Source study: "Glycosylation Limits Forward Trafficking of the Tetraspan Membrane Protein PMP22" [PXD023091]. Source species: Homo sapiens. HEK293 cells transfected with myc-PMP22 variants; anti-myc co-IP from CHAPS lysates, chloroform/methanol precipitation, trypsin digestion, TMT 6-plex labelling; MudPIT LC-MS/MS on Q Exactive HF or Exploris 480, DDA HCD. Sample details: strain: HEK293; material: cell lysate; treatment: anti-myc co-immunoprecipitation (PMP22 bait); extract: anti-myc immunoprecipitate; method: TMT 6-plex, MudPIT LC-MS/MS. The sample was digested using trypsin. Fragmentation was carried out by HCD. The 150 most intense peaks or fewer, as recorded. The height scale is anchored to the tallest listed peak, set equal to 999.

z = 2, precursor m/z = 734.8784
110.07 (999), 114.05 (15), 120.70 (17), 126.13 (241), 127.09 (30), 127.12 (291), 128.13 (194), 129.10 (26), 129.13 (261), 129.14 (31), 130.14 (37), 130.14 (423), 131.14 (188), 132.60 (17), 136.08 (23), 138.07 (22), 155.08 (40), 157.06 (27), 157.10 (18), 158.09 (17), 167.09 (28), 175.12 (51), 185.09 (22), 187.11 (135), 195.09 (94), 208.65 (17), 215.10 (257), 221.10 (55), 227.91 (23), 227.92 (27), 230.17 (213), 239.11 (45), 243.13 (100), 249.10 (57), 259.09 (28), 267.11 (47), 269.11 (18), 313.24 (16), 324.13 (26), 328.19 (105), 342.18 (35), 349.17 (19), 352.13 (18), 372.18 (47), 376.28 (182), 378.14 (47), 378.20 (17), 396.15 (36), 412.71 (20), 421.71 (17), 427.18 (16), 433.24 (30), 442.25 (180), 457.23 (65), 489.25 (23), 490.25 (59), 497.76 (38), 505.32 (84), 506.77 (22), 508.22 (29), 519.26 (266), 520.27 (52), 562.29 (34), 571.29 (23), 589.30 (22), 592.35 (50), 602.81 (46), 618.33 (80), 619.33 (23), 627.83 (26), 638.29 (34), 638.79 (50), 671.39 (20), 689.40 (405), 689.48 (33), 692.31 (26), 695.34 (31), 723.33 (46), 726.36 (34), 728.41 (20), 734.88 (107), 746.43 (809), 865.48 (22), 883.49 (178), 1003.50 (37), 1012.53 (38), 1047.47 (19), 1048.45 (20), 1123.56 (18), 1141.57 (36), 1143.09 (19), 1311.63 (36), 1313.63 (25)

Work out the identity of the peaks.
* 110.07 = imm(H)
* 126.13 = reporter
* 127.09 = int(GP-CO)
* 127.12 = reporter
* 128.13 = reporter
* 129.13 = reporter
* 129.14 = reporter
* 130.14 = reporter
* 130.14 = reporter
* 131.14 = reporter
* 155.08 = int(GP)
* 157.10 = int(PS-CO)
* 167.09 = int(HG-CO)
* 185.09 = int(PS)
* 187.11 = a2
* 195.09 = int(HG)
* 215.10 = b2
* 230.17 = intact tag
* 239.11 = int(EH-CO)
* 243.13 = int(IE)
* 249.10 = int(EH-H2O)
* 259.09 = int(EE)
* 267.11 = int(EH)
* 324.13 = int(EHG)
* 328.19 = b3
* 372.18 = int(IEE)
* 376.28 = y1
* 378.14 = int(EEH-H2O)
* 396.15 = int(EEH)
* 433.24 = y6-H2O^2+
* 442.25 = y6^2+
* 457.23 = b4
* 497.76 = y7-H2O^2+
* 505.32 = y2
* 506.77 = y7^2+
* 562.29 = y8-H2O^2+
* 571.29 = y8^2+
* 592.35 = y3
* 627.83 = y9^2+
* 671.39 = y4-H2O
* 689.40 = y4
* 695.34 = a6
* 723.33 = b6
* 726.36 = parent-NH3^2+
* 728.41 = y5-H2O
* 734.88 = parent^2+
* 746.43 = y5
* 865.48 = y6-H2O
* 883.49 = y6
* 1012.53 = y7
* 1123.56 = y8-H2O
* 1141.57 = y8

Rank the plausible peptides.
{"DVIEEHGPSEK[+229.1629]": "99%"}

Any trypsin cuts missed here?
There are none.

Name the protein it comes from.
RNA-binding protein FXR1 (FXR1, P51114), residues 568 to 578.

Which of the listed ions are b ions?
b2, b3, b4 and b6.